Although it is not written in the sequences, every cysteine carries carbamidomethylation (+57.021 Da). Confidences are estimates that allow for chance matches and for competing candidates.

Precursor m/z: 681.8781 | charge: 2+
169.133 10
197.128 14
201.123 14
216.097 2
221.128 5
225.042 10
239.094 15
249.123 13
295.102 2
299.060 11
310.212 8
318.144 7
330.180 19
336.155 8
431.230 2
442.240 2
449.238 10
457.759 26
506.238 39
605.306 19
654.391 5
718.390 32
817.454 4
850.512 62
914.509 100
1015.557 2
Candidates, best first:
1) LSFTPVLVPM[+15.9949]SR, 99%
PTMs: oxidation on M10 | Formula: C62H103N15O17S | Cleavages seen: 7 of 11 | Observed mass: 1361.742 Da
Fragment assignments: 506.24 y4 | 605.31 y5 | 718.39 y6 | 817.45 y7 | 914.51 y8 | 457.76 y8 2+ | 1015.56 y9 | 201.12 b2 | 449.24 b4 | 442.24 y4-CH4SO | 654.39 y6-CH4SO | 850.51 y8-CH4SO | 330.18 b3-H2O | 431.23 b4-H2O | 169.13 internal PV-CO | 197.13 internal PV | 221.13 internal FT-CO | 249.12 internal FT | 310.21 internal PVL | 318.14 internal SFT-H2O | 336.16 internal SFT

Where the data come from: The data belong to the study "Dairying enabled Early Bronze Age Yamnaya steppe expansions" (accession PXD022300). Sample conditions: organism: Homo sapiens; material: dental calculus (ancient). Enzyme: trypsin. Measurements were performed with Q Exactive HF as the instrument.